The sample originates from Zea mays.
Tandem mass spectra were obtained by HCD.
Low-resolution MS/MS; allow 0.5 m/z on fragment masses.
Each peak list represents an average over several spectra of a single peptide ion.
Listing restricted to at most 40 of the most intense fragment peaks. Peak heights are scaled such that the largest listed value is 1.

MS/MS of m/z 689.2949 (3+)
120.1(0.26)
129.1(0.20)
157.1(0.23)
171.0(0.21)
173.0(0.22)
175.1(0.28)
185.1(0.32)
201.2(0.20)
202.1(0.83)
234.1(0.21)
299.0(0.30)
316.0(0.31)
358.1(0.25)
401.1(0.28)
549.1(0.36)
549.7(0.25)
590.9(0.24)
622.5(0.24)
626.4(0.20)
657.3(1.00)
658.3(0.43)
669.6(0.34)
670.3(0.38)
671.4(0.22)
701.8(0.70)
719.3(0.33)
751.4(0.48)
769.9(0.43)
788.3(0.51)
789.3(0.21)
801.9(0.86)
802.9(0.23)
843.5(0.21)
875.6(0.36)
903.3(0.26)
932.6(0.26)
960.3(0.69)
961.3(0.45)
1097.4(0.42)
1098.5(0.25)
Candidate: SNN[Deamidated]FTVSAM[Oxidation]HGDMPQQER [probable, 90%]
PTMs: deamidation on N3 and oxidation on M9
Formula: C83H128N26O32S2
Matched intensity: 60%
Stretches of unproven order: S1-N2, S7-M9, P14-E17
Fragment ions:
120.1	imm. F
157.1	y1-H2O
175.1	y1
202.1	b2
299.0	b3-H2O
549.1	y9++
622.5	y16+++ or y10++
657.3	y5
701.8	y12++
751.4	y13++
788.3	y6
789.3	y6 iso1
801.9	y14++
875.6	y15++
903.3	y7
960.3	y8
961.3	y8 iso1
1097.4	y9
1098.5	y9 iso1